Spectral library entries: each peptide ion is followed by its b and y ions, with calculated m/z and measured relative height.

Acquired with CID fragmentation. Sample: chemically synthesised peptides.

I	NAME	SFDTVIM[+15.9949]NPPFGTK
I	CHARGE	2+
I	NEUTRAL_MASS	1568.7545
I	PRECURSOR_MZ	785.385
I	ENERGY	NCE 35
m/z       相対強度      帰属
235.108   11        b2
248.160   9         y2
305.182   142       y3
350.135   58        b3
451.182   75        b4
452.250   37        y4
510.763   36        y9^2
549.303   104       y5
550.251   232       b5
560.297   13        y10^2
610.821   65        y11^2
646.356   999       y6
663.335   124       b6
668.334   134       y12^2
741.869   5         y13^2
760.399   465       y7
810.370   156       b7
907.434   709       y8
924.413   398       b8
1020.518  925       y9
1021.466  565       b9
1118.519  14        b10
1119.587  105       y10
1220.634  62        y11
1265.587  246       b11
1322.609  26        b12
1335.661  34        y12
1423.656  48        b13

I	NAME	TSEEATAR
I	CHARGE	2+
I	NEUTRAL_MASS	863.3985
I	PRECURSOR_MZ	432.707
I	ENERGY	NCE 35
m/z       相対強度      帰属
175.119   110       y1
189.087   338       b2
209.624   13        y4^2
246.156   169       y2
274.145   13        y5^2
318.130   86        b3
347.204   293       y3
382.183   130       y7^2
418.241   463       y4
447.172   116       b4
518.209   76        b5
547.283   534       y5
619.257   231       b6
676.326   999       y6
690.294   170       b7
763.358   84        y7

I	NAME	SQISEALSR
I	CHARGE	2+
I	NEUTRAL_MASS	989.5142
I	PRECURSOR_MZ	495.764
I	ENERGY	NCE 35
m/z       相対強度      帰属
175.119   18        y1
216.098   570       b2
262.151   145       y2
288.161   6         y5^2
329.182   264       b3
375.235   84        y3
388.219   51        y7^2
416.214   54        b4
446.272   133       y4
452.248   22        y8^2
545.257   36        b5
575.315   110       y5
616.294   39        b6
662.347   828       y6
729.378   97        b7
775.431   999       y7
816.410   30        b8
903.489   1         y8

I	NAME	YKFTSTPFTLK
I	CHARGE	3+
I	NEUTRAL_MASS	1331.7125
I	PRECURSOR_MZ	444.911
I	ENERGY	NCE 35
m/z       相対強度      帰属
130.602   3         y2^2
146.586   1         b2^2
147.113   1         y1
254.660   1         y4^2
361.245   29        y3
397.226   7         y7^2
413.211   16        b7^2
439.234   1         b3
447.750   1         y8^2
486.745   6         b8^2
508.313   65        y4
521.284   24        y9^2
537.269   34        b9^2
540.282   33        b4
585.332   22        y10^2
593.811   33        b10^2
605.366   999       y5
627.314   67        b5
706.413   53        y6
728.361   300       b6
793.445   9         y7
825.414   1         b7
894.493   1         y8
972.483   1         b8
1041.562  1         y9
1073.530  1         b9